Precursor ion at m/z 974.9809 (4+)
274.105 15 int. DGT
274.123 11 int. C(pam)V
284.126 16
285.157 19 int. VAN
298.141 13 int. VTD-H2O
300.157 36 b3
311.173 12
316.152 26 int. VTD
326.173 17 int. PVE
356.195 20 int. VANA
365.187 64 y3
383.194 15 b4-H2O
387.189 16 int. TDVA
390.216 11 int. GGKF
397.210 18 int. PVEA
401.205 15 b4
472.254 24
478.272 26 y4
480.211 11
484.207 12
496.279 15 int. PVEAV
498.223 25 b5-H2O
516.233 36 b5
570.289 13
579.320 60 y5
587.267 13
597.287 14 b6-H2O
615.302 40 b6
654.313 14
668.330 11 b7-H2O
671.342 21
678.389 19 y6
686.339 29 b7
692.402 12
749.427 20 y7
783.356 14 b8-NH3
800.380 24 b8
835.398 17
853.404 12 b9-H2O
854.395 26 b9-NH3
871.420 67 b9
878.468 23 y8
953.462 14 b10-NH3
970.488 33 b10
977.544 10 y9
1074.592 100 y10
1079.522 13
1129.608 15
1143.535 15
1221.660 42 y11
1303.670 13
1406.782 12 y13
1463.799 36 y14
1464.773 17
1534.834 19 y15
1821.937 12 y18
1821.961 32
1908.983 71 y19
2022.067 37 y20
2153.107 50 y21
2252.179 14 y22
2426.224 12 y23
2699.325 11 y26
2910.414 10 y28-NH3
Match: AEVTDVANAVLDGTDC(pam)VMLSGETAGGKFPVEAVTIMSK
Chance of being right: 0.85
Modifications: propionamide on C16; Elemental formula: C166H274N42O59S3; Precursor mass error: +1.3 ppm; Matched intensity: 82%; Bonds covered: 27 of 37; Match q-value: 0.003; Taxon: Plasmodium falciparum; Residues the ladder does not order: A1-V3, L11-D12, G13-D15, G21-T23, G26-K27, M36-K38

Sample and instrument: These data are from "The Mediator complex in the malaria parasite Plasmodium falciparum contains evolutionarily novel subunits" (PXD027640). The sample was taken from Plasmodium falciparum 3D7. Recorded for this sample: strain: 3D7; genotype: PfMed31 HA-tagged; treatment: bait: PfMed31-HA. Peptides were generated by digestion with trypsin. Recorded on Q Exactive.